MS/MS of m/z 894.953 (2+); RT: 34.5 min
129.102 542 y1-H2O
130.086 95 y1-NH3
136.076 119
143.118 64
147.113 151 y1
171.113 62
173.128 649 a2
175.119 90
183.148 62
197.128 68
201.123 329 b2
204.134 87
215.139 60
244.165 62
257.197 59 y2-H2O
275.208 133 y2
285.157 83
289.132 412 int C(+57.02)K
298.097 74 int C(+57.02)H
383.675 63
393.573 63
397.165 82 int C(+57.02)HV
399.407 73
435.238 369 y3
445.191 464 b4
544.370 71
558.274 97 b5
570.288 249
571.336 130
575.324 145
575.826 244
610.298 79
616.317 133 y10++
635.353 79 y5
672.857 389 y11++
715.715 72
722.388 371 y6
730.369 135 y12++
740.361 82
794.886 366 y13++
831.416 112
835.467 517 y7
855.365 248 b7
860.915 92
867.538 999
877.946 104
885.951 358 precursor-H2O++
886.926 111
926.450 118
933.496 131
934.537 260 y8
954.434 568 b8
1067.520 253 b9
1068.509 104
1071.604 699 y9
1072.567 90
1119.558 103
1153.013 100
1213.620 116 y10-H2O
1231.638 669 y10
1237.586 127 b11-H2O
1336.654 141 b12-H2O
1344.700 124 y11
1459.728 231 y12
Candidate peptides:
1) SIEDIC(+57.02)HVLSTVC(+57.02)KK | 0.99
Formula: C75H129N21O25S2
Share of listed intensity explained: 69%
Organism: Homo sapiens
Neutral mass: 1787.891 Da
Residues whose order the peaks leave open: S1-I2, T11-V12

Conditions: Sample: Homo sapiens. Conditions of this sample: run type: fraction series; strain: Hep3B; material: cells; health: hepatocellular carcinoma; method: Q Exactive, data-dependent LC-MS/MS; fraction: fraction 14. Fragmentation method: HCD.